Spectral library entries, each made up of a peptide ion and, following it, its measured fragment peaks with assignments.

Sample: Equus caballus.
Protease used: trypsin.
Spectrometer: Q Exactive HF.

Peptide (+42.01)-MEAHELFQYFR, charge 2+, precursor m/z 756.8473
    110.072 999 [imm(H)]
    112.076 76
    120.081 555 [imm(F)]
    136.076 166 [imm(Y)]
    146.063 204 [a1]
    158.092 76 [y1-NH3]
    174.058 322 [b1]
    175.108 135
    175.119 248 [y1]
    181.108 82 [internal-AH-CO]
    192.077 52
    209.103 122 [internal-AH]
    230.170 416
    239.114 83 [internal-HE-CO]
    246.145 127
    249.098 46 [internal-HE-H2O]
    267.108 173 [internal-HE]
    276.134 96 [internal-FQ]
    303.101 266 [b2]
    305.160 87 [y2-NH3]
    315.260 43
    322.187 57 [y2]
    338.146 145 [internal-EAH]
    343.254 56
    362.182 46
    374.138 50 [b3]
    376.276 217
    389.218 52 [internal-LFQ]
    395.223 75
    415.222 42
    433.297 60
    468.223 64 [y3-NH3]
    468.740 83
    483.202 70 [a4]
    485.251 76 [y3]
    511.197 137 [b4]
    513.359 49
    523.344 65
    532.366 107
    570.285 62 [y8²⁺]
    597.400 51
    613.309 108 [y4]
    640.239 135 [b5]
    660.394 45
    722.828 83
    723.328 107
    738.385 43
    753.322 52 [b6]
    760.377 243 [y5]
    789.437 75
    796.864 43
    868.460 66
    872.465 51
    873.461 416 [y6]
    936.473 64
    984.479 63
    1002.504 480 [y7]
    1003.494 158 [y7 isotope]
    1055.075 44
    1055.561 92
    1056.568 117
    1139.563 192 [y8]
    1140.550 69 [y8 isotope]
    1210.582 92
Assignment confidence: secure, 99%